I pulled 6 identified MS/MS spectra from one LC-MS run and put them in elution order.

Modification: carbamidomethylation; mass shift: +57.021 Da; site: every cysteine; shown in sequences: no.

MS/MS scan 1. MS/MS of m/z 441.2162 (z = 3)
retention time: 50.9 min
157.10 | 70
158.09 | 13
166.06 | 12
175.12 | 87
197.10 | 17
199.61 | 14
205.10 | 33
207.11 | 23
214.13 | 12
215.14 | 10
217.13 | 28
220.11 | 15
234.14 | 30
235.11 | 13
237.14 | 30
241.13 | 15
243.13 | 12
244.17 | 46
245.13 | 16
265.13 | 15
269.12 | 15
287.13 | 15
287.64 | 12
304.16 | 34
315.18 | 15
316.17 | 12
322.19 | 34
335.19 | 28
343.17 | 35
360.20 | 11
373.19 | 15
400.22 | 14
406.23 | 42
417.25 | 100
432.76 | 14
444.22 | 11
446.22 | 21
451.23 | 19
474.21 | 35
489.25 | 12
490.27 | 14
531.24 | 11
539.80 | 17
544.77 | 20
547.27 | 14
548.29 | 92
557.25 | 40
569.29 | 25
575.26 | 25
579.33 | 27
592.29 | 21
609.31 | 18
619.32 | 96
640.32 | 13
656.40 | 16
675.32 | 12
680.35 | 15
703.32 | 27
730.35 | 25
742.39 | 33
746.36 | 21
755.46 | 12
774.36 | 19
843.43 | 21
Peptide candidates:
1. GREMTQAMLER (near certain, 99%)
Peak assignments: 158.09 (y1-NH3) | 175.12 (y1) | 197.10 (b2-NH3) | 214.13 (b2) | 215.14 (LE-CO internal) | 217.13 (ML-CO internal) | 243.13 (LE internal) | 245.13 (ML internal) | 287.13 (y2-NH3) | 304.16 (y2) | 315.18 (a3) | 343.17 (b3) | 400.22 (y3-NH3) | 417.25 (y3) | 446.22 (a4) | 474.21 (b4) | 547.27 (a5) | 548.29 (y4) | 557.25 (b5-H2O) | 575.26 (b5) | 619.32 (y5) | 703.32 (b6) | 730.35 (y6-NH3) | 746.36 (a7) | 774.36 (b7)
Probably mixed in: TMGSTTYKEFR (3+, m/z 440.88): 322.19 (y2) | 451.23 (y3) | 579.33 (y4) | 742.39 (y5) | 843.43 (y6)

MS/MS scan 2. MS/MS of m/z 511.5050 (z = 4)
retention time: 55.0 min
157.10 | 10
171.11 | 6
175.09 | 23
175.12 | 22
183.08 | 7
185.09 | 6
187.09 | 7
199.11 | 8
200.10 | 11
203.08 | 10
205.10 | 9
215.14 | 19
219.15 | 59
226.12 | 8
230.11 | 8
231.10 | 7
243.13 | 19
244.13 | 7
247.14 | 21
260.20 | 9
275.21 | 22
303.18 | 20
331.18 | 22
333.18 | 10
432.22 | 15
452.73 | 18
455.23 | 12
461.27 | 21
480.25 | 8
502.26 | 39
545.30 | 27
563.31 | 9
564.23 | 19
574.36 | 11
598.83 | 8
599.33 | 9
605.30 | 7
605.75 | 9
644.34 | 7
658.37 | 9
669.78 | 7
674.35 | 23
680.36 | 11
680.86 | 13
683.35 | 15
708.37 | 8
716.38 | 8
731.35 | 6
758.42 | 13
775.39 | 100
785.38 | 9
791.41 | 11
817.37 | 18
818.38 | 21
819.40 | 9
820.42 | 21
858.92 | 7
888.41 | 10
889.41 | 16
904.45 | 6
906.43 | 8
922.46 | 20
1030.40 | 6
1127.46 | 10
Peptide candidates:
1. GATPEEDRANEADLLADKK (very likely, 90%)
Peak assignments: 230.11 (b3) | 275.21 (y2) | 461.27 (y4) | 574.36 (y5) | 605.30 (y16(3+)) | 669.78 (b13-H2O(2+)) | 858.92 (y15(2+))

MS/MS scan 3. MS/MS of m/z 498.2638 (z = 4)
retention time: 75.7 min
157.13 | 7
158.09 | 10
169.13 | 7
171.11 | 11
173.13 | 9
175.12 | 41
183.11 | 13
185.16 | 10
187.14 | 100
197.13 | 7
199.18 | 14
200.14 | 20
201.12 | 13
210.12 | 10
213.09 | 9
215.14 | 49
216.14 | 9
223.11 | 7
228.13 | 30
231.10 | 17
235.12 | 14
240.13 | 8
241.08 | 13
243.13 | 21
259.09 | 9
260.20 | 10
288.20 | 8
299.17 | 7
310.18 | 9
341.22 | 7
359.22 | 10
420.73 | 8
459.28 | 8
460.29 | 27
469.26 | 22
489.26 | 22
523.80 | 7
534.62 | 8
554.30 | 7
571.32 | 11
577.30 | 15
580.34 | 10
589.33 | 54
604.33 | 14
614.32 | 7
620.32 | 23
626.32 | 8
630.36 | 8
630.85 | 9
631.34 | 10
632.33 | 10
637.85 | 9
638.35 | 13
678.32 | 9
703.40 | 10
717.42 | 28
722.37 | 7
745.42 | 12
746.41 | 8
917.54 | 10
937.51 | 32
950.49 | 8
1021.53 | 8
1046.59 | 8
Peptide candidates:
1. LEEESKDIESLKETALR (near certain, 99%)
Peak assignments: 158.09 (y1-NH3) | 175.12 (y1) | 215.14 (a2) | 243.13 (b2) | 288.20 (y2) | 359.22 (y6(2+)) | 459.28 (y8(2+)) | 460.29 (y4) | 523.80 (y9(2+)) | 571.32 (y5-H2O) | 580.34 (y10(2+)) | 589.33 (y5) | 626.32 (y16(3+)) | 637.85 (y11(2+)) | 638.35 (y11(2+)+i) | 717.42 (y6) | 745.42 (y13(2+)) | 917.54 (y8) | 1046.59 (y9)

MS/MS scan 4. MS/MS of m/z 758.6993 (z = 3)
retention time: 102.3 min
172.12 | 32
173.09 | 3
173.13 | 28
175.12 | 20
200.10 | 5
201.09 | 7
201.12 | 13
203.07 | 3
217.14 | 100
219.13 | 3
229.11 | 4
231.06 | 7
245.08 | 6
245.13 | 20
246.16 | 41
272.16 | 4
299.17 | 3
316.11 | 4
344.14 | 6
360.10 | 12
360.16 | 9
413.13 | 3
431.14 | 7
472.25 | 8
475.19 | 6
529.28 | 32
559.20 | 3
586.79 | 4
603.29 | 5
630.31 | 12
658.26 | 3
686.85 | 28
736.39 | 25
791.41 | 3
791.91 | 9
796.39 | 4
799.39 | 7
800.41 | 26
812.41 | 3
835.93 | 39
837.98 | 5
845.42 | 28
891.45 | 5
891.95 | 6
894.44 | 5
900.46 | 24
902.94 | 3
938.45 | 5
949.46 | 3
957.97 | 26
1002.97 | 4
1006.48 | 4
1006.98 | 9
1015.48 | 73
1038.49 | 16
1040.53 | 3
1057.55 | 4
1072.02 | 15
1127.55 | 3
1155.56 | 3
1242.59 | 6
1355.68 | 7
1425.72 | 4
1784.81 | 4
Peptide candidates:
1. MLDDEAQVLSDQIGRMPEAR (near certain, 99%)
Peak assignments: 173.09 (EA-CO internal) | 173.13 (LS-CO internal) | 175.12 (y1) | 200.10 (AQ internal) | 201.09 (EA internal) | 201.12 (LS internal) | 203.07 (SD internal) | 217.14 (a2) | 231.06 (DD internal) | 245.08 (DE internal) | 245.13 (b2) | 246.16 (y2) | 299.17 (AQV internal) | 316.11 (DEA internal) | 344.14 (LDD internal) | 360.10 (DDE internal) | 360.16 (b3) | 431.14 (DDEA internal) | 472.25 (y4) | 475.19 (b4) | 529.28 (y9(2+)) | 586.79 (y10(2+)) | 603.29 (y5) | 630.31 (y11(2+)) | 686.85 (y12(2+)) | 736.39 (y13(2+)) | 791.41 (y14-H2O(2+)) | 791.91 (y14-NH3(2+)) | 799.39 (y7-NH3) | 800.41 (y14(2+)) | 835.93 (y15(2+)) | 891.45 (y16-H2O(2+)) | 891.95 (y16-NH3(2+)) | 900.46 (y16(2+)) | 949.46 (y17-NH3(2+)) | 957.97 (y17(2+)) | 1006.48 (y18-H2O(2+)) | 1006.98 (y18-NH3(2+)) | 1015.48 (b9) | 1040.53 (y9-NH3) | 1057.55 (y9) | 1072.02 (y19(2+)) | 1155.56 (y10-NH3) | 1242.59 (y11-NH3) | 1355.68 (y12-NH3)

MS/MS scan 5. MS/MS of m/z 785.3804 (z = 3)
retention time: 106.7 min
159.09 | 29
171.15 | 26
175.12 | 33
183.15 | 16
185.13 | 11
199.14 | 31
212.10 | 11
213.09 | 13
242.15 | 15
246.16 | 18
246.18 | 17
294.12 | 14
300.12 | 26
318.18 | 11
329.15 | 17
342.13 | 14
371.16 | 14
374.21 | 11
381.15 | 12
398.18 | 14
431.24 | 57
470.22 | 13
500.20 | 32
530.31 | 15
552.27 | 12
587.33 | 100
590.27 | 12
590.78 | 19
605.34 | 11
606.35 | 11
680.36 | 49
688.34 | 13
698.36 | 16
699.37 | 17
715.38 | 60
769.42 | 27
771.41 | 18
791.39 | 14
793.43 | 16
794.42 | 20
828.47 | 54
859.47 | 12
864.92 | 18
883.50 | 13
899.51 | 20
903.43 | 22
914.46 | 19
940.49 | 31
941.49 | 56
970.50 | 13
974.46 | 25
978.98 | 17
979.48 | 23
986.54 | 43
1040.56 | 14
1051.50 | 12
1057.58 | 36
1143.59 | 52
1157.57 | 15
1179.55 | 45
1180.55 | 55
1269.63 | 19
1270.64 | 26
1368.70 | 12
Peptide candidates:
1. NPWEVFAETHPEGTVVEGEVK (very likely, 90%)
Peak assignments: 159.09 (W immonium) | 212.10 (b2) | 246.18 (y2) | 381.15 (b3-NH3) | 398.18 (b3) | 791.39 (y15(2+)) | 864.92 (y16(2+)) | 914.46 (y17(2+)) | 978.98 (y18(2+)) | 979.48 (y18(2+)+i) | 1143.59 (y11)

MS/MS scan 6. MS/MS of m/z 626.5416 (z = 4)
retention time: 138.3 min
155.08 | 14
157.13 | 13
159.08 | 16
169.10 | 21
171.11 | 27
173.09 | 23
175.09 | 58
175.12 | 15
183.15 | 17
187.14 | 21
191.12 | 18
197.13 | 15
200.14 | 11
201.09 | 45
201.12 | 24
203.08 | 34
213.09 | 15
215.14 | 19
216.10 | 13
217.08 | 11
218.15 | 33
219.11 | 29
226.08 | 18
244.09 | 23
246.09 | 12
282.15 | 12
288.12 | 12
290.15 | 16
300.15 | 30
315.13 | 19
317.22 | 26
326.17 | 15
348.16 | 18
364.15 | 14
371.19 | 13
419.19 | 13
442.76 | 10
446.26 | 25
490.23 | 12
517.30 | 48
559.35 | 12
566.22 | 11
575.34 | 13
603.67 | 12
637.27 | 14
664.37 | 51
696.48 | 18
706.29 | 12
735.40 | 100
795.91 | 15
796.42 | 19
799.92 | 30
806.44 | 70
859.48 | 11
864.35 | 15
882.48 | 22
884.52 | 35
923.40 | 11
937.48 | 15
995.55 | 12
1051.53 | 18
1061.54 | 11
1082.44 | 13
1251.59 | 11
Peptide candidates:
1. AMTDFASASAEVAAENMAAFAEVAK (near certain, 99%)
Peak assignments: 159.08 (AS internal) | 171.11 (VA internal) | 173.09 (AE-CO internal) | 175.09 (a2) | 191.12 (FA-CO internal) | 200.14 (y2-H2O) | 201.09 (AE internal) | 201.12 (y2-NH3) | 203.08 (b2) | 216.10 (EN-CO internal) | 217.08 (TD internal) | 218.15 (y2) | 219.11 (FA internal) | 226.08 (EN-H2O internal) | 244.09 (EN internal) | 246.09 (NM internal) | 282.15 (AEV-H2O internal) | 288.12 (SAE internal) | 290.15 (AAF internal) | 300.15 (AEV internal) | 315.13 (AEN internal) | 317.22 (y3) | 348.16 (FAE internal) | 364.15 (TDF internal) | 371.19 (AEVA internal) | 419.19 (AFAE internal) | 446.26 (y4) | 517.30 (y5) | 566.22 (b5) | 637.27 (b6) | 664.37 (y6) | 706.29 (b7-H2O) | 735.40 (y7) | 806.44 (y8) | 864.35 (b9-H2O) | 937.48 (y9) | 1051.53 (y10) | 1082.44 (b11) | 1251.59 (y12)

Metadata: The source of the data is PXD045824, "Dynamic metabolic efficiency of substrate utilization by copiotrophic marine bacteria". The study covers Alteromonas macleodii and Ruegeria pomeroyi DSS-3. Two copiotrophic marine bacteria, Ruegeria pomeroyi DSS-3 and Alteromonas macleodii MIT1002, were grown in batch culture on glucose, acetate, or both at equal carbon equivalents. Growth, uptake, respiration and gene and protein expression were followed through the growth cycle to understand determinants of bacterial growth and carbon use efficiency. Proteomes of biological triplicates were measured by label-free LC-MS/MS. Sample conditions: strain: DSS-3; material: cells; medium: glucose + acetate. For digestion, trypsin was used. Measurements were performed with Orbitrap Fusion as the instrument.